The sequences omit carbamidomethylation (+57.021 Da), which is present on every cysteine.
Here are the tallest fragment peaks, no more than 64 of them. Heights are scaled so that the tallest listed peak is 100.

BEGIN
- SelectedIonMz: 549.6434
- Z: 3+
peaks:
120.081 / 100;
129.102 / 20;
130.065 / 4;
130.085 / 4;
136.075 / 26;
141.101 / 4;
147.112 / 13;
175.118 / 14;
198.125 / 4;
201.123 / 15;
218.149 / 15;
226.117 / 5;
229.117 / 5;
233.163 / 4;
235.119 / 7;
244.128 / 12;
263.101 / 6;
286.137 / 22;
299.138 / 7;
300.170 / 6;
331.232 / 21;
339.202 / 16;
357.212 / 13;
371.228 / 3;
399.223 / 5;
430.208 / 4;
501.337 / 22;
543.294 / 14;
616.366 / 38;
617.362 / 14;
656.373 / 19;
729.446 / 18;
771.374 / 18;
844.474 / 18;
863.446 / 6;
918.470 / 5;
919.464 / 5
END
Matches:
1. DKIWLFDIDGLLAK (99%)
Modifications: none; Calculated mass: 1645.9079 Da; Precursor error: +0.3 ppm; Explained intensity: 77%; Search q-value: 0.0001
Annotation:
- 120.08: imm F
- 129.10: y1-H2O
- 130.09: y1-NH3
- 147.11: y1
- 201.12: y2-NH3
- 218.15: y2
- 226.12: b2-H2O
- 229.12: int DI
- 244.13: b2
- 263.10: int FD
- 286.14: int IDG
- 300.17: y6-NH3(2+)
- 331.23: y3
- 339.20: b3-H2O
- 357.21: b3
- 399.22: int IDGL
- 501.34: y5
- 543.29: b4
- 616.37: y6
- 656.37: b5
- 729.45: y7
- 844.47: y8
- 918.47: b7

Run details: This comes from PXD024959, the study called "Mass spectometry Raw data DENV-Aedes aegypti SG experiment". Organisms in this study: Aedes aegypti and Dengue virus. The proteins were cleaved with trypsin.